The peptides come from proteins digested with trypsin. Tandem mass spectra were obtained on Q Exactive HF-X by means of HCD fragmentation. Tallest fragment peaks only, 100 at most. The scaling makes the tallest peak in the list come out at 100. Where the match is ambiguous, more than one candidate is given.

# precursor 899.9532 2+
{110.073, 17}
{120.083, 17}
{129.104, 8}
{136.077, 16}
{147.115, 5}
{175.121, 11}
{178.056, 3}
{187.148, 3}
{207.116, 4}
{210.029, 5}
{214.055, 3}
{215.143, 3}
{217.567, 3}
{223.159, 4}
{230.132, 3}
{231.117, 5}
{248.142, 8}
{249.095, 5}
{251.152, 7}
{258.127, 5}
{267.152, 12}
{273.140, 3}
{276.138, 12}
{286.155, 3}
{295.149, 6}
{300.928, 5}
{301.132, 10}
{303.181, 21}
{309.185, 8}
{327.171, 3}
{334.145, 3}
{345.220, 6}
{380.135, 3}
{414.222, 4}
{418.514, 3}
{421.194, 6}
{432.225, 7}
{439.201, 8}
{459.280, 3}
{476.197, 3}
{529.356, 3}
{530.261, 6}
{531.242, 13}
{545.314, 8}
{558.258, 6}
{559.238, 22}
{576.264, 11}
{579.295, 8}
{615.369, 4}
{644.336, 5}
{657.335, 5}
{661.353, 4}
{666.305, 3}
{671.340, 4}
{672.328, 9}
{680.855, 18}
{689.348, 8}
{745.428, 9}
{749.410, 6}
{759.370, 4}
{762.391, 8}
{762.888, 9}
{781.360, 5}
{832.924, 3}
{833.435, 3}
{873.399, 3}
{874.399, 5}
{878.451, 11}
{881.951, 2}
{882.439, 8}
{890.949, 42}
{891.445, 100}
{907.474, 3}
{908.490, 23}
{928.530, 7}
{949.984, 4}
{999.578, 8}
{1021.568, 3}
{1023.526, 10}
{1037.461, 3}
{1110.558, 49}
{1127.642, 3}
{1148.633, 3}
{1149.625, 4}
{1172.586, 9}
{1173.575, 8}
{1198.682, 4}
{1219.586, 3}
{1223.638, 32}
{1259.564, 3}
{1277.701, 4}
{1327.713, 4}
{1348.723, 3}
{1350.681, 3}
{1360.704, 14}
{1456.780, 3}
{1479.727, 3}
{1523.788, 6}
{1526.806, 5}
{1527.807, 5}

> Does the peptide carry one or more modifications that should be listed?
The answer is no.

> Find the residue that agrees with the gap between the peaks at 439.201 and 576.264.
The gap is 137.063, which matches histidine (H), residue mass 137.059.

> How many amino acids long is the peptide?
Its length is 14 residues.

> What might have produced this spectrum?
QFYHLSDYSIIEQR
Confidence: very strong
Close rivals: none

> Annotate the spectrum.
immonium H (110.073), immonium F (120.083), immonium Y (136.077), y1 (175.121), HL-CO internal (223.159), a2 (248.142), HL internal (251.152), b2-H2O (258.127), YH-CO internal (273.140), b2 (276.138), y2-NH3 (286.155), YH internal (301.132), y2 (303.181), YHL internal (414.222), b3-H2O (421.194), y3 (432.225), b3 (439.201), y4 (545.314), b4-H2O (558.258), b4-NH3 (559.238), b4 (576.264), a5 (661.353), b5-H2O (671.340), b5-NH3 (672.328), y11++ (680.855), b5 (689.348), y6 (745.428), y12++ (762.391), y12++ M+1 (762.888), b7-H2O (873.399), precursor-H2O++ (890.949), precursor-NH3++ (891.445), y7 (908.490), y8 (1023.526), y9 (1110.558), y10 (1223.638), y11 (1360.704)

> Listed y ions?
y1, y2, y3, y4, y6, y7, y8, y9, y10, y11 and y12.

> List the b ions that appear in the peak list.
b2, b3, b4 and b5.

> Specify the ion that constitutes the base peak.
m/z 891.445, ion precursor-NH3++, the whole peptide after loss of ammonia.

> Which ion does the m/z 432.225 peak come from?
Peak m/z 432.225 -> y3: the last 3 residues (EQR), charge 1+.